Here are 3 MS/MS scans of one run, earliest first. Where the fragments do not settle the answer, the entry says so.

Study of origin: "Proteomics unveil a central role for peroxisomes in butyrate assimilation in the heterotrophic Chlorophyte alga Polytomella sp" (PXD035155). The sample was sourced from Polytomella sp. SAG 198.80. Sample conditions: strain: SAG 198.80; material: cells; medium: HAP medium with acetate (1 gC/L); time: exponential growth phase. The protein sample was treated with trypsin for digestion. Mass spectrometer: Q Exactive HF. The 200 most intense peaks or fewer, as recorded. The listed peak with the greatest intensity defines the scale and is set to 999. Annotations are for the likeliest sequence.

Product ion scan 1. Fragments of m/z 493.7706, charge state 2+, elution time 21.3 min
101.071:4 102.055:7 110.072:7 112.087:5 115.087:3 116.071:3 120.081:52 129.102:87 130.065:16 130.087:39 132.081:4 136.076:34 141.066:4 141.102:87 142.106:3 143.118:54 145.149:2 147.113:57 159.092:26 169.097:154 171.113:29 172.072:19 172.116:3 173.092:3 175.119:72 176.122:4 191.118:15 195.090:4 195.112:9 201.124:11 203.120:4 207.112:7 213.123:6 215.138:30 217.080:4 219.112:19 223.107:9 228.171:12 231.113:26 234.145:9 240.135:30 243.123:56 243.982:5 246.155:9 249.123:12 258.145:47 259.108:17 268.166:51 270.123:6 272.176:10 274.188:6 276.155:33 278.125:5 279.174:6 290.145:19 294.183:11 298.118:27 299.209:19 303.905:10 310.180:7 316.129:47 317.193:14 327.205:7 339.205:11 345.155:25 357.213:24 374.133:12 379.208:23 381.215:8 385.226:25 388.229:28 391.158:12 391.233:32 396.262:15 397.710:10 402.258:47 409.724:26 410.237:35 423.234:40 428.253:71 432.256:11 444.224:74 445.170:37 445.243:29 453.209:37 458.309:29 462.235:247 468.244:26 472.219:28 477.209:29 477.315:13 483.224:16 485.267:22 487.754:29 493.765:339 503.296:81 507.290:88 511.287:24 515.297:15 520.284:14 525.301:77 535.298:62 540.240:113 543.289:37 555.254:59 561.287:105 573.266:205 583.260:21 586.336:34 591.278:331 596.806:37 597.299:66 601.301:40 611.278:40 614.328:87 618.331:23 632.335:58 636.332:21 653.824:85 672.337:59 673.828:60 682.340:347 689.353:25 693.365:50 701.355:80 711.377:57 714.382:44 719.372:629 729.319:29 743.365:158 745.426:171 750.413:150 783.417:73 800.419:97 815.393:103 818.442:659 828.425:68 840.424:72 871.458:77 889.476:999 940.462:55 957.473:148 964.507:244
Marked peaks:
  147.113 y1 +K
  276.155 y2 +E
  462.235 y3 +W
  591.278 y4 +E
  719.372 y5 +K
  818.442 y6 +V
  409.724 y6(2+)
  889.476 y7 +A
  445.243 y7(2+)
  169.097 b2 +PA
  268.166 b3 +V
  396.262 b4 +K
  525.301 b5 +E
  711.377 b6 +W
  840.424 b7 +E
  129.102 y1-18
  130.087 y1-17
  258.145 y2-18
  444.224 y3-18
  573.266 y4-18
  701.355 y5-18
  507.290 b5-18
  693.365 b6-18
  141.102 a2
  143.118 int. AV-28
  171.113 int. AV
  228.171 int. VK
  298.118 int. EW-18
  299.209 int. AVK
  316.129 int. EW
  339.205 int. VKE-18
  357.213 int. VKE
  428.253 int. AVKE
  445.170 int. EWE
  543.289 int. VKEW
  102.055 Imm-E
  159.092 Imm-W
  142.106 a2 13C
  172.116 int. AV 13C
Potential peptides:
1. PAVKEWEK (99%)

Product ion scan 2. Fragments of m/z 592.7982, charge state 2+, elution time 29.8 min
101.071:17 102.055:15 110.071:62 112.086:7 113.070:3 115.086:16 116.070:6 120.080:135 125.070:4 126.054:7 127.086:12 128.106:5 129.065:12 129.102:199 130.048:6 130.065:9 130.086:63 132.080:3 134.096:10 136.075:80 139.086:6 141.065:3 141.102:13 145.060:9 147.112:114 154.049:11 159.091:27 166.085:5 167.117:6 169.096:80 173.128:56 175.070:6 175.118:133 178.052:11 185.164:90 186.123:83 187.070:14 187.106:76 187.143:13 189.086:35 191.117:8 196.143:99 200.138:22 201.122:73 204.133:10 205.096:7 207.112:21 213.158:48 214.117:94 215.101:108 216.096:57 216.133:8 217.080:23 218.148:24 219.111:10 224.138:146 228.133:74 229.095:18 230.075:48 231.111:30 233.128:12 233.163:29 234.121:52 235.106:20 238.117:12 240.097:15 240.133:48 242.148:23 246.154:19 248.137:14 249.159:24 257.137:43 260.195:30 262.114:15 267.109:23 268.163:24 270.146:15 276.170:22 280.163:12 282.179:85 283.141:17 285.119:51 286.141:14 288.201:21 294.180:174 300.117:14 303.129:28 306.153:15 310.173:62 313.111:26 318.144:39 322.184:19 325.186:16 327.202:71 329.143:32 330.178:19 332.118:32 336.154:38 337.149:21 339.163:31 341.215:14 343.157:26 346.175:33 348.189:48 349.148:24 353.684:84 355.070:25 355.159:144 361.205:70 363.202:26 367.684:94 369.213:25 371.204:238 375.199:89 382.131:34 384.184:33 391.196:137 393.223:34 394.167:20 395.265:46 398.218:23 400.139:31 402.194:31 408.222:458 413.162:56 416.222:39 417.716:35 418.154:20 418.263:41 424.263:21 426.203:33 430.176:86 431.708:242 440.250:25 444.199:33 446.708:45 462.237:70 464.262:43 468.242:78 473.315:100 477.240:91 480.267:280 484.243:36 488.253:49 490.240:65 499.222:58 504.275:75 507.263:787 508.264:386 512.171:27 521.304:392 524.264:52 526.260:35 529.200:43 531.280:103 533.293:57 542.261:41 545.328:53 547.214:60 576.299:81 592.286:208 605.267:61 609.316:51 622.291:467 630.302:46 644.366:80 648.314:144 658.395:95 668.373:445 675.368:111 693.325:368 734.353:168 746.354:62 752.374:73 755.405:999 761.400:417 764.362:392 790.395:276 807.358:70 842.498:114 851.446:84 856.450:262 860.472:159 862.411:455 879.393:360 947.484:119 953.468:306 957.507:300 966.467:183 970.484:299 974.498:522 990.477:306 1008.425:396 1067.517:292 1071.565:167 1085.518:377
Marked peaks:
  147.112 y1 +K
  294.180 y2 +F
  408.222 y3 +N
  521.304 y4 +I
  668.373 y5 +F
  755.405 y6 +S
  856.450 y7 +T
  970.484 y8 +N
  1085.518 y9 +N[Deamidated]
  215.101 b2 +VN[Deamidated]
  329.143 b3 +N
  129.102 y1-18
  130.086 y1-17
  276.170 y2-18
  391.196 y3-17
  504.275 y4-17
  953.468 y8-17
  477.240 y8-17(2+)
  1067.517 y9-18
  413.162 b4-17
  187.106 a2
  285.119 int. NTS-18
  303.129 int. NTS
  318.144 int. TSF-18
  330.178 int. SFI-18
  336.154 int. TSF
  348.189 int. SFI
  375.199 int. FIN
  418.154 int. N[Deamidated]NTS
  120.080 Imm-F
Potential peptides:
1. VN[Deamidated]NTSFINFK (98%)

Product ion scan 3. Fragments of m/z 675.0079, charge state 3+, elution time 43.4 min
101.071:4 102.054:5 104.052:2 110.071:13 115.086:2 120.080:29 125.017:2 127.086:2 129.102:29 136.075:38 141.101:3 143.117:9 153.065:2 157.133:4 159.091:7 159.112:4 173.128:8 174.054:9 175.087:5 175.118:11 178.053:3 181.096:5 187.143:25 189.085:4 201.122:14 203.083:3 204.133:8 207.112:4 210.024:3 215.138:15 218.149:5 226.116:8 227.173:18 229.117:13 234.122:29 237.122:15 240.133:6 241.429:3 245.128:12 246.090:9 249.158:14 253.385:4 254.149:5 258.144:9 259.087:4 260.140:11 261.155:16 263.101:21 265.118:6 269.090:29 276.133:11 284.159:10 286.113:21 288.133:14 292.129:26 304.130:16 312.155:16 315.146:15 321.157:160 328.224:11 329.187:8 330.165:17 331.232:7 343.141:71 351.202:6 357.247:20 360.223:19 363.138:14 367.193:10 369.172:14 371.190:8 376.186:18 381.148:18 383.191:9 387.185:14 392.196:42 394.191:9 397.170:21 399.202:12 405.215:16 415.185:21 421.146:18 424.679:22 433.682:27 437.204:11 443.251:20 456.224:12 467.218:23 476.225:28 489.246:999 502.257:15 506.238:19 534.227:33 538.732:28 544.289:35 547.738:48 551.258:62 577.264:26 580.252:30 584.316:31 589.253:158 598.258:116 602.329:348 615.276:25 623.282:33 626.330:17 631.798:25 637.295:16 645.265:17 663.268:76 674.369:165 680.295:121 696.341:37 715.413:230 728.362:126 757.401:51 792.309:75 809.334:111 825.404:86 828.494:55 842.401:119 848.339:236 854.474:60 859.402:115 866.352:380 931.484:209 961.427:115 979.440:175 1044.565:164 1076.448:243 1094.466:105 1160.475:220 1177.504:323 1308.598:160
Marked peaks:
  321.157 y2 +C[Propionamide]K
  392.196 y3 +A
  489.246 y4 +P
  245.128 y4(2+)
  602.329 y5 +I
  715.413 y6 +L
  828.494 y7 +L
  1044.565 y9 +DT
  381.148 b3 +QDH
  551.258 b5 +GL
  276.133 b5(2+)
  680.295 b6 +E
  809.334 b7 +E
  866.352 b8 +G
  433.682 b8(2+)
  979.440 b9 +L
  1094.466 b10 +D
  547.738 b10(2+)
  598.258 b11(2+) +T
  1308.598 b12 +L
  129.102 y1-18
  304.130 y2-17
  728.362 y13-17(2+)
  363.138 b3-18
  421.146 b4-17
  534.227 b5-17
  663.268 b6-17
  792.309 b7-17
  848.339 b8-18
  424.679 b8-18(2+)
  961.427 b9-18
  1076.448 b10-18
  538.732 b10-18(2+)
  1177.504 b11-18
  589.253 b11-18(2+)
  101.071 a1
  187.143 int. TL-28
  201.122 int. LD-28
  215.138 int. TL
  227.173 int. LL
  229.117 int. LD
  246.090 int. AC[Propionamide]
  312.155 int. LDT-18
  328.224 int. TLL
  330.165 int. LDT
  343.141 int. PAC[Propionamide]
  387.185 int. GLDT
  456.224 int. IPAC[Propionamide]
  102.054 Imm-E
  110.071 Imm-H
Potential peptides:
1. QDHGLEEGLDTLLIPAC[Propionamide]K (75%)